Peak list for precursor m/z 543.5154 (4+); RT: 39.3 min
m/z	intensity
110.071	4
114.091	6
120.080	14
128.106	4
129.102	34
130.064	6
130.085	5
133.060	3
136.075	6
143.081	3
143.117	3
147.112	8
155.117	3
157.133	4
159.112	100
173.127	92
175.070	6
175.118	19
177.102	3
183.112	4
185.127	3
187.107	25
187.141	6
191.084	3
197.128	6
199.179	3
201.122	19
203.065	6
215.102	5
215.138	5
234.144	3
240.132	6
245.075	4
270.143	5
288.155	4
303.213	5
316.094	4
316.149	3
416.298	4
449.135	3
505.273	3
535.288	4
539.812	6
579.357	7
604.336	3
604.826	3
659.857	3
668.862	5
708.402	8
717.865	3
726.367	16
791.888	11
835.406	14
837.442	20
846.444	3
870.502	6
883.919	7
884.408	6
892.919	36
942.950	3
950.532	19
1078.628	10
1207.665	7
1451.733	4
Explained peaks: 136.075 is immonium Y, 159.112 is a2, 173.127 is int VT-28, 175.070 is int DS-28, 175.118 is y1, 183.112 is int VT-18, 187.107 is b2, 201.122 is int VT, 203.065 is int DS, 215.102 is int VD, 245.075 is int DE, 270.143 is b3-18, 288.155 is b3, 303.213 is y2, 316.149 is int TVD, 416.298 is y3, 449.135 is int DSMD, 539.812 is y8^2, 579.357 is y4, 604.336 is y9^2, 659.857 is y10-18^2, 668.862 is y10^2, 708.402 is y5, 717.865 is y11-17^2, 726.367 is y11^2, 791.888 is y12^2, 835.406 is y13^2, 837.442 is y6, 883.919 is y14-18^2, 884.408 is y14-17^2, 892.919 is y14^2, 950.532 is y7, 1078.628 is y8, 1207.665 is y9, 1451.733 is y11
Putative peptide: SVTVDSMDEEKIEEYLKR
How sure: 99%
Lower-ranked matches: none
Modified residues: none
Mass error: -6.4 ppm
Explained intensity: 75%
Bond coverage: 16 of 17
Protein's organism: Homo sapiens
Neutral mass: 2170.032 Da
Stretches of unproven order: S1-V2

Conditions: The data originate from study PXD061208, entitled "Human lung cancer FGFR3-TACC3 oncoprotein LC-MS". The biological material was derived from Homo sapiens. Experimental condition: strain: A549; material: cell lysate immunoprecipitate; extract: anti-FLAG immunoprecipitation. The peptides come from proteins digested with trypsin. MS2 spectra: HCD, acquired on Orbitrap Exploris 480.